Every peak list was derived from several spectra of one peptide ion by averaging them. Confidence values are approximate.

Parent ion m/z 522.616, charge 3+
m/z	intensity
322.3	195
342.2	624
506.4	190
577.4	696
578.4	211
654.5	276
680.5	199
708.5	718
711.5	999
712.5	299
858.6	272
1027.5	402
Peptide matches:
1. LAHDASLFGDVVPPK (prob. 90%)
Calculated monoisotopic mass: 1564.8249 Da
Share of listed intensity explained: 84%
Stretches of unproven order: L1-H3, D4-L7, V11-K15
Explained peaks: y6 = 654.5; y7 = 711.5; y8 = 858.6; b3 = 322.3; b7 = 708.5; b10 = 1027.5; b6-18 = 577.4; a7 = 680.5; b6-18 M+1 = 578.4; y7 M+1 = 712.5

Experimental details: Organism of origin: Zea mays. Dissociation method: HCD. Fragments were measured at unit resolution, so match them within 0.5 m/z.